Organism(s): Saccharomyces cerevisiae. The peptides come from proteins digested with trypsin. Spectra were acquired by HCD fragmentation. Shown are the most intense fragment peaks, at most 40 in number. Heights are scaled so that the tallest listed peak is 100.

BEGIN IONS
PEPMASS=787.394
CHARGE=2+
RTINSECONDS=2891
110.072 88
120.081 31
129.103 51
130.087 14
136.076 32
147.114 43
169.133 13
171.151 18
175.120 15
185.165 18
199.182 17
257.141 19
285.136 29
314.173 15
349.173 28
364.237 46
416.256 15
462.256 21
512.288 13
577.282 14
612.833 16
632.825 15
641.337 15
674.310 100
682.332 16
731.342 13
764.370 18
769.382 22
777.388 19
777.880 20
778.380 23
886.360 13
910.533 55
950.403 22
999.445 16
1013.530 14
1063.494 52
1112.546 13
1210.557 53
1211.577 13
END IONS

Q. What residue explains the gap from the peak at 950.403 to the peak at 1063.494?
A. Observed difference: 113.091. Matching residue: leucine or isoleucine (L/I). Residue mass: 113.084.

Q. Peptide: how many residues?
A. Residues: 13.

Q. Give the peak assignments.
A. H immonium at 110.072, F immonium at 120.081, y1-H2O at 129.103, y1-NH3 at 130.087, y1 at 147.114, a2 at 199.182, int HF-CO at 257.141, int HF at 285.136, y3 at 349.173, b3 at 364.237, y4 at 462.256, y5 at 577.282, y11^2 at 674.310, prec-H2O^2 at 778.380, y8 at 950.403, y9 at 1063.494, b9 at 1112.546, y10 at 1210.557

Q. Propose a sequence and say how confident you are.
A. ILHFLEEDDISDK - 0.99

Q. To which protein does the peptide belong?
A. Glutaredoxin-like protein YDR286C (YDR286C, Q05530), residues 95 to 107.

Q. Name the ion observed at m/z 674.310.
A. Assignment for m/z 674.310: y11^2, i.e. the last 11 residues (HFLEEDDISDK), charge 2+.

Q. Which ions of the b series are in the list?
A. b3 and b9.

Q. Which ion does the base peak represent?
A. The ion at m/z 674.310 is y11^2, corresponding to the last 11 residues (HFLEEDDISDK), charge 2+.